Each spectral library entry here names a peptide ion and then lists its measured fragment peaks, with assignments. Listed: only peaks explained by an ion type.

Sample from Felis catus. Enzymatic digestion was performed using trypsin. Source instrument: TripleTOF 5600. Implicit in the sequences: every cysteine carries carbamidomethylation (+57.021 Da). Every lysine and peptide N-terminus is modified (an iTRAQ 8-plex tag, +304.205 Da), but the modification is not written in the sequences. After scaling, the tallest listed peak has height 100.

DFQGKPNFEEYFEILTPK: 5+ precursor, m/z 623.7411
136.078   44 Y immonium
359.170   27 int PNF
420.236   100 b1+
451.315   48 y1+
488.210   18 int PNFE
548.370   36 y2+
567.309   21 b2+
584.333   15 b5-NH3++
649.407   18 y3+
695.362   14 b3+
698.386   12 b7++
752.389   31 b4+
762.490   10 y4+
900.977   22 b10++
1184.677   42 b5+
1671.881   20 b9+
Chance of being right: 0.99

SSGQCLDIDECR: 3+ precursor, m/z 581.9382
158.089   30 y1-NH3+
175.117   52 y1+
273.115   20 int SGQ
335.153   65 y2+
392.237   26 b1+
461.267   30 b2-H2O+
479.279   35 b2+
536.292   49 b3+
579.218   48 y4+
664.355   100 b4+
807.323   91 y6+
824.374   26 b5+
920.421   26 y7+
1052.488   9 b7+
Chance of being right: 0.99

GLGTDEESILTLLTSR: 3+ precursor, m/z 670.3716
102.054   6 E immonium
158.091   9 y1-NH3+
175.118   17 y1+
187.143   14 int LT-CO
197.130   8 int LT-H2O
199.071   5 int TD-H2O
199.180   6 int IL-CO
215.138   18 int LT
217.083   7 int TD
227.176   6 int IL
245.076   9 int DE
245.125   10 y2-NH3+
262.151   11 y2+
310.212   12 int ILT-H2O
328.223   9 int ILT
346.174   14 y3-NH3+
362.232   41 b1+
363.200   24 y3+
447.319   18 a2+
459.259   7 y4-NH3+
475.318   26 b2+
476.283   46 y4+
532.340   21 b3+
589.371   44 y5+
615.366   7 b4-H2O+
633.382   17 b4+
672.404   5 y6-H2O+
690.417   100 y6+
730.406   5 b5-H2O+
748.411   66 b5+
785.490   12 y7-H2O+
803.501   98 y7+
849.464   7 a6+
877.459   34 b6+
916.579   17 y8+
978.501   5 a7+
1003.625   23 y9+
1006.505   16 b7+
1075.519   60 b8-H2O+
1093.527   24 b8+
1188.620   5 b9-H2O+
1206.626   7 b9+
Chance of being right: 0.99

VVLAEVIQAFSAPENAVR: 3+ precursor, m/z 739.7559
175.120   33 y1+
242.151   13 int IQ
341.149   16 int PEN
345.224   21 y3+
404.279   56 b1+
412.187   17 int APEN
459.270   16 y4+
475.352   14 a2+
503.352   47 b2+
616.427   48 b3+
668.346   18 y6-NH3+
685.373   18 y6+
687.477   37 b4+
756.415   13 y7+
757.376   17 y14-NH3++
816.520   100 b5+
843.433   43 y8+
915.568   53 b6+
990.514   27 y9+
1028.681   16 b7+
1061.562   16 y10+
1189.579   18 y11+
Chance of being right: 0.99

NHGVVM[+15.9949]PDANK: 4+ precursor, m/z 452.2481
110.072   33 H immonium
305.209   46 whole tag
419.261   19 b1+
556.310   26 b2+
565.368   12 y2+
613.335   100 b3+
712.395   40 b4+
783.473   9 a5+
811.465   28 b5+
Chance of being right: 0.98